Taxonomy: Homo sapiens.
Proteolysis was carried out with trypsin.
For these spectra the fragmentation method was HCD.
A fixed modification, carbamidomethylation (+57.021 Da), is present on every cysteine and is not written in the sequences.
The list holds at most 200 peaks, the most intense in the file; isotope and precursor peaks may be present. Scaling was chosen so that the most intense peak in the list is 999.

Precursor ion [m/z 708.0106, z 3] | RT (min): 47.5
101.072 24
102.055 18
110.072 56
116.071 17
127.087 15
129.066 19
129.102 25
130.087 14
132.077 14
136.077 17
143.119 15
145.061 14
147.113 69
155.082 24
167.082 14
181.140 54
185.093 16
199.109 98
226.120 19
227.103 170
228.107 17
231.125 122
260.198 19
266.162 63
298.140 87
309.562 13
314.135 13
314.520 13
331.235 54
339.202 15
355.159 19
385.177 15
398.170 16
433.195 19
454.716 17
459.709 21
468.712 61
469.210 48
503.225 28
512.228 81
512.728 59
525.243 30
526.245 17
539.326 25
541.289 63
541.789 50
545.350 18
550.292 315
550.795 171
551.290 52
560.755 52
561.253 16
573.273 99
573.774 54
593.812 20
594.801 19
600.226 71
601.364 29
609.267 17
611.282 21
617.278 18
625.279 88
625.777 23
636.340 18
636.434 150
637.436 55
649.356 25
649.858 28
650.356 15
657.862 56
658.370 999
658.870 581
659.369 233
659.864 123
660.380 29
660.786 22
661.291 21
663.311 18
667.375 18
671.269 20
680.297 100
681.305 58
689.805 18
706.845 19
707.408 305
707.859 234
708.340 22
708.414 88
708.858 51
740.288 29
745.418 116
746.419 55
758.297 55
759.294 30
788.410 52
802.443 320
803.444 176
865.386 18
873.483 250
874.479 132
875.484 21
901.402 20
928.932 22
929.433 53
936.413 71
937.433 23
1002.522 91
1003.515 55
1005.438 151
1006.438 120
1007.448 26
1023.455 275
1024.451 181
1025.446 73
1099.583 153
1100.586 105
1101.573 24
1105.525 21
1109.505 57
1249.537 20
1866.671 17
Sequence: KHPGGGESDASPEAGSGGGGVALK
Certainty: 99%
Modifications: none
Monoisotopic mass: 2121.0087 Da
Bond coverage: 13 of 23
From protein: Large neutral amino acids transporter small subunit 2 (SLC7A8, Q9UHI5)
Protein positions: 14-37
Matched peaks:
int. AG-CO: 101.07
Imm-E: 102.06
Imm-H: 110.07
int. PG-CO: 127.09
int. AG: 129.07
y1-H2O+: 129.10
y1-NH3+: 130.09
int. GS: 145.06
y1+: 147.11
int. PG: 155.08
int. SP-H2O: 167.08
int. SP: 185.09
int. PE-CO: 199.11
int. PE: 227.10
int. PE 13C: 228.11
y2+: 260.20
b2+: 266.16
int. PEA: 298.14
int. SPE: 314.14
y3+: 331.24
int. PEAG: 355.16
int. PGGGE: 398.17
b9++: 433.20
b10-H2O++: 459.71
b10++: 468.71
b10++ 13C: 469.21
b11-H2O++: 503.23
b11++: 512.23
b11++ 13C: 512.73
y13-H2O++: 541.29
y13-H2O++ 13C: 541.79
y13++: 550.29
y13++ 13C: 550.80
b12++: 560.76
b12++ 13C: 561.25
y14++: 593.81
y7+: 601.36
b13++: 625.28
b13++ 13C: 625.78
b14++: 660.79
b14++ 13C: 661.29
b7+: 663.31
b15-H2O++: 680.30
y9+: 745.42
y9+ 13C: 746.42
y10+: 802.44
y10+ 13C: 803.44
b9+: 865.39
y11+: 873.48
y11+ 13C: 874.48
y11+ 13C2: 875.48
y22++: 928.93
b10+: 936.41
y12+: 1002.52
b11-H2O+: 1005.44
b11-H2O+ 13C: 1006.44
b11-H2O+ 13C2: 1007.45
b11+: 1023.46
b11+ 13C: 1024.45
b11+ 13C2: 1025.45
y13+: 1099.58
y13+ 13C: 1100.59
b13+: 1249.54